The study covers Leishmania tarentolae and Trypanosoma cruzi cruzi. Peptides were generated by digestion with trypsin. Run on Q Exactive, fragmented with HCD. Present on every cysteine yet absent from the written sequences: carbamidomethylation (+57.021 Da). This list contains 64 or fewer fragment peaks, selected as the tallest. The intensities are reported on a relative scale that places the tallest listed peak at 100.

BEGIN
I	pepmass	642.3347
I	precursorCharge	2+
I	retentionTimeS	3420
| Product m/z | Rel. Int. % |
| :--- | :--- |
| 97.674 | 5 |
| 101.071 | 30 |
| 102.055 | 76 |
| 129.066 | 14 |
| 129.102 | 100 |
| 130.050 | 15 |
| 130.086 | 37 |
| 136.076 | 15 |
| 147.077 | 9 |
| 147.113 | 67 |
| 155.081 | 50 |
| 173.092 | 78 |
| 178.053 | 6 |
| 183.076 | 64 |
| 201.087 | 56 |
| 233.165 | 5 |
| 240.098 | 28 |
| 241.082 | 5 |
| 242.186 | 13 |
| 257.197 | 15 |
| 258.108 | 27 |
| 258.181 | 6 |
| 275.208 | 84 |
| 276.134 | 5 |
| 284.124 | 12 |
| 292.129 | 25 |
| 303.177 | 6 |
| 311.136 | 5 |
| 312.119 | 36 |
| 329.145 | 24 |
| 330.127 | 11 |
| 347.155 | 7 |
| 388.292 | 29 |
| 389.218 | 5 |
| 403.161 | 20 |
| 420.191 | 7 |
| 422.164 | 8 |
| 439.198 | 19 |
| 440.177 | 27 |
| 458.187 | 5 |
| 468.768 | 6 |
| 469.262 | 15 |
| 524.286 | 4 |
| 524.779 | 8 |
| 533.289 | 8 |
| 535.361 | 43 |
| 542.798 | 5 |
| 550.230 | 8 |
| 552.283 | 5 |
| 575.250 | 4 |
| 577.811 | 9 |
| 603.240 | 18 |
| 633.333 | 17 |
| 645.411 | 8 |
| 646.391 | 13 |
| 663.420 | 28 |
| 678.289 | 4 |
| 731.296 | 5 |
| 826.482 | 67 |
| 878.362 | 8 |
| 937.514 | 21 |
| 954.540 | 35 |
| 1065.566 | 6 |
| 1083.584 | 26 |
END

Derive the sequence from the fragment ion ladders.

From precursor m/z 642.3347 and charge 2+, the neutral mass comes to 1282.655 Da.

The y series is read from the C-terminus and starts from water plus a proton (19.018):
y1 147.113: +128.095 = K
y2 275.208: +128.095 = K
y3 388.292: +113.084 = L/I
y4 535.361: +147.069 = F
y5 663.420: +128.059 = Q
y6 826.482: +163.062 = Y
y7 954.540: +128.058 = Q
y8 1083.584: +129.044 = E
From the last y ion up to MH+: 200.08 = maybe A + E; order not shown

b-ion ladder, read starting at the N-terminus, from a single proton (1.007):
b2 201.087: +200.080 = maybe A + E; order not shown
b3 330.127: +129.040 = E
b4 458.187: +128.060 = Q

That gives <200.080>EQYQFLKK; these steps do not settle the rest. L stands for leucine or isoleucine, which have the same mass.

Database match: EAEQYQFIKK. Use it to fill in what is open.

200.080 Da is EA, whose residues add up to 200.080.
The whole peptide comes to 1282.656 Da, against 1282.655 measured.

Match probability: 99%
Peak assignments:
- 101.07: imm(Q)
- 102.06: a1
- 129.10: y1-H2O
- 130.09: y1-NH3
- 136.08: imm(Y)
- 147.11: y1
- 173.09: a2
- 183.08: b2-H2O
- 201.09: b2
- 240.10: int EQ-H2O
- 242.19: int IK
- 257.20: y2-H2O
- 258.11: int EQ
- 258.18: y2-NH3
- 275.21: y2
- 276.13: int QF
- 292.13: int QY
- 311.14: int AEQ-H2O
- 312.12: b3-H2O
- 329.15: int AEQ
- 330.13: b3
- 388.29: y3
- 389.22: int QFI
- 420.19: int QYQ
- 439.20: int YQF
- 440.18: b4-H2O
- 458.19: b4
- 469.26: y7-NH3²⁺
- 533.29: y8-H2O²⁺
- 535.36: y4
- 552.28: int YQFI
- 577.81: y9²⁺
- 603.24: b5-H2O
- 633.33: prec-H2O²⁺
- 646.39: y5-NH3
- 663.42: y5
- 731.30: b6-H2O
- 826.48: y6
- 878.36: b7-H2O
- 937.51: y7-NH3
- 954.54: y7
- 1065.57: y8-H2O
- 1083.58: y8